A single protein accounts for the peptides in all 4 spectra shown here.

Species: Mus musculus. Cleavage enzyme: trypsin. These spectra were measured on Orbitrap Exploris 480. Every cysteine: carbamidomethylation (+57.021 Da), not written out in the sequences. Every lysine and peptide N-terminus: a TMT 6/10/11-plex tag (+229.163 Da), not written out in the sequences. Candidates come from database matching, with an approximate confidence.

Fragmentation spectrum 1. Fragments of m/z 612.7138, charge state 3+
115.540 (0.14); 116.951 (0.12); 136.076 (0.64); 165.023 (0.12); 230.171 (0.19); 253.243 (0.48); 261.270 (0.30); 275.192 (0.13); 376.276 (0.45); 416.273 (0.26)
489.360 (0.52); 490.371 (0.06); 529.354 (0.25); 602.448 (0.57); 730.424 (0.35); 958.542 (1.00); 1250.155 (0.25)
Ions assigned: 958.54: b7, 136.08: imm(Y), 602.45: y3, 489.36: y2, 376.28: y1, 730.42: b5, 416.27: b2, 529.35: b3, 230.17: intact tag
Candidates, best first:
- SVLSNIDYILIK, confident, 99%

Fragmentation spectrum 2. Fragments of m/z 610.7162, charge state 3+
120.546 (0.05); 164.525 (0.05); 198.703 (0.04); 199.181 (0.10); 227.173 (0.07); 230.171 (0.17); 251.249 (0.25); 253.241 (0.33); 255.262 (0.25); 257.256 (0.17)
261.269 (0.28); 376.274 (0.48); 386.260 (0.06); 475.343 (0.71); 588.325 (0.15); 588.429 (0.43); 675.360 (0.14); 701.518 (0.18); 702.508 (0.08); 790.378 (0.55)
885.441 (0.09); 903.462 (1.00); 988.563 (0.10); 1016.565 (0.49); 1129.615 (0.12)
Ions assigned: 903.46: b6, 475.34: y2, 790.38: b5, 1016.57: b7, 376.27: y1, 588.43: y3, 701.52: y4, 230.17: intact tag, 588.33: b3, 675.36: b4, 1129.62: b8, 199.18: internal-LL-CO, 885.44: b6-H2O, 227.17: internal-LL
Candidates, best first:
- TQESN[Deamidated]LLLLLVK, confident, 99%

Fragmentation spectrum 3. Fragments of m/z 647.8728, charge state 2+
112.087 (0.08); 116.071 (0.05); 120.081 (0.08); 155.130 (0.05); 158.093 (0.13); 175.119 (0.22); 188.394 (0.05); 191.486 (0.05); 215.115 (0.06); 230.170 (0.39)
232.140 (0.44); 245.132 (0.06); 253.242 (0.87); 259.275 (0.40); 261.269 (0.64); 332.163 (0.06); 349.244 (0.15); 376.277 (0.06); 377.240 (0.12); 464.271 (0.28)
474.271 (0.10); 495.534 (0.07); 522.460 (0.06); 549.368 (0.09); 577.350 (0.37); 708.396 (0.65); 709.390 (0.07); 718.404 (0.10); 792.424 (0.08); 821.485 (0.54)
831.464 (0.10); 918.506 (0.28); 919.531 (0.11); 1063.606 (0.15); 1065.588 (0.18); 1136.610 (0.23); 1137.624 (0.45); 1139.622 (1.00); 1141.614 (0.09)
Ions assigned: 708.40: b4, 821.49: b5, 232.14: y2, 230.17: intact tag, 577.35: b3, 918.51: y8, 464.27: b2, 175.12: y1, 1063.61: b7, 349.24: a1, 158.09: y1-NH3, 377.24: b1, 831.46: y7, 474.27: y4, 549.37: a3, 120.08: imm(F), 112.09: imm(R-NH3), 332.16: internal-SIM, 215.12: y2-NH3, 245.13: internal-IM
Candidates, best first:
- FSIMLLEGR, confident, 99%

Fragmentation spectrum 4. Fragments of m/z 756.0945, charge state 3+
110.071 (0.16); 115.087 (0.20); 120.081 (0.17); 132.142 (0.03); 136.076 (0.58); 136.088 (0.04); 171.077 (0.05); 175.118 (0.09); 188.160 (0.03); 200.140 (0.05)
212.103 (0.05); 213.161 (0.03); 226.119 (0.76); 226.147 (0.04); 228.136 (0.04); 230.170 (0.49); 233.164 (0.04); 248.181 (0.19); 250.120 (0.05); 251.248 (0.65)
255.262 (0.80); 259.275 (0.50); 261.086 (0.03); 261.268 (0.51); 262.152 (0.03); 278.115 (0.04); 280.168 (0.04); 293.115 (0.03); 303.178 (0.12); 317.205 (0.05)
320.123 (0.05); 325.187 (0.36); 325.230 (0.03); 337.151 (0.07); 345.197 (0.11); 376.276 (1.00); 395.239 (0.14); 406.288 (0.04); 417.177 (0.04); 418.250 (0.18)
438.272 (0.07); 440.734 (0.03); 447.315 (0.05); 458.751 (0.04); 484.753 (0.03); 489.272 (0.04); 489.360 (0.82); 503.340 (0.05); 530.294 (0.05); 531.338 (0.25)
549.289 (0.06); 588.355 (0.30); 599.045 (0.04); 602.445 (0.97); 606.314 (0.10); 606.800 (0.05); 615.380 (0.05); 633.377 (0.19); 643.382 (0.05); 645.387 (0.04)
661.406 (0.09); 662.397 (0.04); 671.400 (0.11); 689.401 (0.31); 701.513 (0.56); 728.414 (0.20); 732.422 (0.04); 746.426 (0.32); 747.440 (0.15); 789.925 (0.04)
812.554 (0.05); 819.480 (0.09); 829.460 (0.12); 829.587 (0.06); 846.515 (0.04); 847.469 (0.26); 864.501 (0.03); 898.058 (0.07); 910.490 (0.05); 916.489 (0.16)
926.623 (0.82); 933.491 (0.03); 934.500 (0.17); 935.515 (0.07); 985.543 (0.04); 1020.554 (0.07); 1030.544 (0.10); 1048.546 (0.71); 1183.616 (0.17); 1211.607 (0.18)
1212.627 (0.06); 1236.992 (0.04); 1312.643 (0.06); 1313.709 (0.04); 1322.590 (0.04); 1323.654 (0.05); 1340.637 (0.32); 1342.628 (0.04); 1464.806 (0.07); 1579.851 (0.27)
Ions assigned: 376.28: y1, 602.45: y3, 489.36: y2, 926.62: y6, 226.12: internal-PQ, 1048.55: b9, 136.08: imm(Y), 701.51: y4, 230.17: intact tag, 325.19: internal-PQV, 746.43: b6, 1340.64: b11, 689.40: b5, 588.36: b4, 847.47: b7, 531.34: b3, 728.41: b6-H2O, 418.25: b2, 1211.61: b10, 1183.62: a10, 934.50: b8, 916.49: b8-H2O, 829.46: b7-H2O, 671.40: b5-H2O, 1030.54: b9-H2O, 661.41: a5, 819.48: a7, 1020.55: a9, 438.27: internal-PQVL, 812.55: y5-NH3, 317.21: b1, 200.14: internal-QV-CO, 503.34: a3, 250.12: internal-NY-CO, 228.14: internal-QV, 278.12: internal-NY, 213.16: internal-VL, 293.12: internal-YE
Candidates, best first:
- STLGTGTSNYEPQVLIK, confident, 99%

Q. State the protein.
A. Laminin subunit alpha-1 (Lama1, P19137).